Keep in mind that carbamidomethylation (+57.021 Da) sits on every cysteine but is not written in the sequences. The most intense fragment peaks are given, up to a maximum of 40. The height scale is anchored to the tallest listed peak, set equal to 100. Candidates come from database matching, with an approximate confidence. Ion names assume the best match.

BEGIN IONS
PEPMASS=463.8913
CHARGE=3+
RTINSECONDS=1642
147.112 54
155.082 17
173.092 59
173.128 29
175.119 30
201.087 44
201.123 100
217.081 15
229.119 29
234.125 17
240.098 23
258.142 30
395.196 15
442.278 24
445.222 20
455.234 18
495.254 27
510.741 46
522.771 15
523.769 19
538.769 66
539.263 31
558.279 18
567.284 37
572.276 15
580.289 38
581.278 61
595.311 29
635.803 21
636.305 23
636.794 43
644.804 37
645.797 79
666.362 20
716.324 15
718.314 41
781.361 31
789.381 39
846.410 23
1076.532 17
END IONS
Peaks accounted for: {"a2": 201.12, "y10(2+)": 645.80, "y9(2+)": 581.28, "y1": 147.11, "y10-H2O(2+)": 636.79, "y5": 718.31, "y2-H2O": 258.14, "b2": 229.12, "y6": 846.41, "y8(2+)": 523.77, "y9-H2O(2+)": 572.28}
Suggested sequence: VEDTVKHDW(+3.99)EK
Reliability: fairly high
Elemental formula: C60H92N16O22
Mass error: -3.7 ppm
Intensity explained: 38%
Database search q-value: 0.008
Precursor neutral mass: 1388.652 Da
Residues whose order the peaks leave open: T4-V5, H7-E10

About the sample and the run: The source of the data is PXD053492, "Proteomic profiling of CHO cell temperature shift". Source organism: Cricetulus griseus. Sample conditions: strain: CHO-K1 (monoclonal antibody producing); material: cells; medium: SFM-II; treatment: 37 °C (no shift). The protease used was trypsin. Setup: Orbitrap Eclipse, HCD.